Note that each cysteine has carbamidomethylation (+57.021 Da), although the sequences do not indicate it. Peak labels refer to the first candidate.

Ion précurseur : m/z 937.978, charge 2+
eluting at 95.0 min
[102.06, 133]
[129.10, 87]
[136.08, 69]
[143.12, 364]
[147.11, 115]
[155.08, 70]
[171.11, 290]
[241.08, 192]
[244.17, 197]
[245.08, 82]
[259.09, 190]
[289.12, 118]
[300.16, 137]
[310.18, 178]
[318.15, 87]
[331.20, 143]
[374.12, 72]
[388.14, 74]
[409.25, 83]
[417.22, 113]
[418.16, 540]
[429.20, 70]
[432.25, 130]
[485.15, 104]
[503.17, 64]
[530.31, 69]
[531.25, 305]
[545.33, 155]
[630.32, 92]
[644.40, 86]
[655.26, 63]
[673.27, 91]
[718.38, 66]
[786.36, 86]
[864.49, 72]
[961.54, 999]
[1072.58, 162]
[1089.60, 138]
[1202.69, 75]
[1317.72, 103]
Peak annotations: 147.11 y1 +K, 244.17 y2 +P, 331.20 y3 +S, 432.25 y4 +T, 545.33 y5 +L, 644.40 y6 +V, 864.49 y8 +GY, 961.54 y9 +P, 1089.60 y10 +Q, 1202.69 y11 +L, 1317.72 y12 +D, 171.11 b2 +GI, 300.16 b3 +E, 429.20 b4 +E, 673.27 b6 +ED, 786.36 b7 +L, 129.10 y1-18, 1072.58 y10-17, 655.26 b6-18, 143.12 a2, 155.08 internal-PG, 241.08 internal-EE-18, 245.08 internal-ED, 259.09 internal-EE, 318.15 internal-PGY, 374.12 internal-EED, 388.14 internal-EEE, 417.22 internal-PGYV, 503.17 internal-EEED, 102.06 imm E, 136.08 imm Y
Candidate sequences: {"GIEEEDLQPGYVLTSPK": "99%"}
Chemical formula: C83H131N19O30
Monoisotopic mass: 1873.9309 Da
Intensity explained: 75%
Bonds covered: 14 of 16

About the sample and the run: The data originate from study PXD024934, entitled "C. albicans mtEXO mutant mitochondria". Source organism: Candida albicans. Recorded for this sample: material: isolated mitochondria; extract: FASP trypsin digest. The protease used was trypsin. Acquired on LTQ Orbitrap Elite with HCD.